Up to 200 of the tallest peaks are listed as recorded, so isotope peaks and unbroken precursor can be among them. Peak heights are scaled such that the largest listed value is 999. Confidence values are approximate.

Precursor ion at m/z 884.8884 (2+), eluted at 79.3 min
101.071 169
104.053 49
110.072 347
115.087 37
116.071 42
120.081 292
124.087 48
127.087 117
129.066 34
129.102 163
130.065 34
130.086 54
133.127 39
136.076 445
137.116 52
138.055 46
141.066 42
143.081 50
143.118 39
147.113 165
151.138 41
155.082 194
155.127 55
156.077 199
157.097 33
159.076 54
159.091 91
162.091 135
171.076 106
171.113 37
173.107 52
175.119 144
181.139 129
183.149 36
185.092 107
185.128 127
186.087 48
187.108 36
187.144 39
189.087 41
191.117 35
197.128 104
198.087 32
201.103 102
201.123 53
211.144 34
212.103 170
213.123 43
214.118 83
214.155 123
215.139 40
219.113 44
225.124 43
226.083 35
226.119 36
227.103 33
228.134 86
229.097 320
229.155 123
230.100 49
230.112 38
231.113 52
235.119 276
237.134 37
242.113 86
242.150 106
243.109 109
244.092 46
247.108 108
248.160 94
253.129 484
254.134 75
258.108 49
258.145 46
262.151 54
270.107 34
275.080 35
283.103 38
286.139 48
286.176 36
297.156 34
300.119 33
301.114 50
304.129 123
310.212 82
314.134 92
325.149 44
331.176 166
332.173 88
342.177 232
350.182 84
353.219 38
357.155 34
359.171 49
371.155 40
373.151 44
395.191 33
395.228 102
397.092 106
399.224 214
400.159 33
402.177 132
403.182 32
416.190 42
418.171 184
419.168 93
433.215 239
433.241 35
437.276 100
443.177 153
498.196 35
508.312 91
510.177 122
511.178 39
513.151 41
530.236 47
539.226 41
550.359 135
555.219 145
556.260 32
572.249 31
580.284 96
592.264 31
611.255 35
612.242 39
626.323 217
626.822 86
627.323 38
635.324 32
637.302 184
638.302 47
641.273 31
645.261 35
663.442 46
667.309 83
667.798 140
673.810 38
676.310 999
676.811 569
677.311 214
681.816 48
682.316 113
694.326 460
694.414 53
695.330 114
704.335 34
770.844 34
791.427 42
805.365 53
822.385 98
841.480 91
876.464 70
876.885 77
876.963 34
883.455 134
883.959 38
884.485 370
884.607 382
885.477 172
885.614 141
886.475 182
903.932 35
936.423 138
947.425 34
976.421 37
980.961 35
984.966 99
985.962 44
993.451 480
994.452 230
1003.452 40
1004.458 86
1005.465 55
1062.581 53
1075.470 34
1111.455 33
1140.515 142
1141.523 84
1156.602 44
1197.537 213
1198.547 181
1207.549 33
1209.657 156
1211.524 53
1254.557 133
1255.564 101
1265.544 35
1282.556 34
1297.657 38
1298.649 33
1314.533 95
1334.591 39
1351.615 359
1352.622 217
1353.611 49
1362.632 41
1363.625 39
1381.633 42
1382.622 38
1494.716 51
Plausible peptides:
  [+42.0106]-FGGNPGGFGNQGGFGNSR 0.99
Molecular formula: C76H105N25O25
Error: -5.1 ppm
Protein: TAR DNA-binding protein 43 (TARDBP, Q13148)
Position in protein: 276-293
Organism: Homo sapiens
Measured neutral mass: 1767.762 Da
Residues the ladder does not order: F1-G2, G15-N16
Explained peaks: y1 +R 175.12, y2 +S 262.15, y4 +GN 433.22, y5 +F 580.28, y6 +G 637.30, y7 +G 694.33, y8 +Q 822.39, y9 +N 936.42, y10 +G 993.45, y11 +F 1140.52, y12 +G 1197.54, y13 +G 1254.56, y14 +P 1351.62, y14++ 676.31, b2 +[+42.0106]-FG 247.11, b3 +G 304.13, b4 +N 418.17, b6 +PG 572.25, y4-NH3 416.19, y8-NH3 805.37, y10-NH3 976.42, y14-NH3 1334.59, y14-H2O++ 667.31, y14-NH3++ 667.80, b2-H2O 229.10, b4-H2O 400.16, b5-NH3 498.20, b6-NH3 555.22, b7-H2O 611.26, b7-NH3 612.24, a1 162.09, a2 219.11, internal-PGG 212.10, internal-QGG 243.11, internal-GNQG 357.16, internal-PGGF 359.17, internal-PGGFGN 530.24, immonium Q 101.07, immonium F 120.08, b2-H2O 13C 230.10, y6 13C 638.30, y14++ 13C 676.81, y14++ 13C2 677.31, y7 13C 695.33, y10 13C 994.45, y11 13C 1141.52, y12 13C 1198.55, y13 13C 1255.56, y14 13C 1352.62

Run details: Sampled organism(s): Homo sapiens. Sample details: strain: SH-SY5Y; material: cells; genotype: tetracycline-inducible TrkA expression, induced; treatment: NGF, unstimulated control (SILAC mix); method: Q Exactive, triple SILAC labelling; extract: whole proteome, fractionated; silac time points: 0, 24, 48 h; fraction: F7. Enzyme: trypsin. The data were collected using HCD fragmentation.